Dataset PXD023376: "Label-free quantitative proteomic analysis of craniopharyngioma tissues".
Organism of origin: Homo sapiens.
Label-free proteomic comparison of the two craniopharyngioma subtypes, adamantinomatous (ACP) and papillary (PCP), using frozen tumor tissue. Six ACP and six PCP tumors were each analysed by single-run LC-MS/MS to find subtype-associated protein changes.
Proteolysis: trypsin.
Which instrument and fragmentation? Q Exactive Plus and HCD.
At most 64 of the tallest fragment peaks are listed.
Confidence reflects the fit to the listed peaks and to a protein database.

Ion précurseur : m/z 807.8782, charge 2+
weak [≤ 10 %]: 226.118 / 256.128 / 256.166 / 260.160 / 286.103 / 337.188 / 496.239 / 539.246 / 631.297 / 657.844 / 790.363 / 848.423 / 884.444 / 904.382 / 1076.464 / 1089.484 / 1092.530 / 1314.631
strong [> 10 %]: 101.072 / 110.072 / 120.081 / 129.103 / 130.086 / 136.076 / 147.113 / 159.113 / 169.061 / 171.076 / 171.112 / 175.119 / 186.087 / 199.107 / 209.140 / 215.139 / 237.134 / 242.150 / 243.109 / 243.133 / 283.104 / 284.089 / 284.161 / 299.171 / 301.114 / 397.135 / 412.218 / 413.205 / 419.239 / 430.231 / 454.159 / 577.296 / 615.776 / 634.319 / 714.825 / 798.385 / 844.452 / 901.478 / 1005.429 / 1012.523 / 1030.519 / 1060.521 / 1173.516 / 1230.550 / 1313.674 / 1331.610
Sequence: SVPTGPATTFC(+57.02)SFDK (0.99)
Modified residues: carbamidomethylation on C11; Calculated mass: 1613.7396 Da; Mass error: +1.4 ppm; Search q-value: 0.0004; Protein match: Keratin-associated protein 3-1 (KRTAP3-1, Q9BYR8); Location: 10-24; Species: Homo sapiens; Observed mass: 1613.742 Da
Labelled peaks: 147.11 y1, 496.24 y4, 904.38 y7, 1005.43 y8, 1076.46 y9, 1173.52 y10, 1230.55 y11, 615.78 y11^2+, 1331.61 y12, 714.83 y13^2+, 284.16 b3, 129.10 y1-18, 130.09 y1-17, 159.11 a2, 256.17 a3, 226.12 internal-GPA, 256.13 internal-PTG, 120.08 Imm-F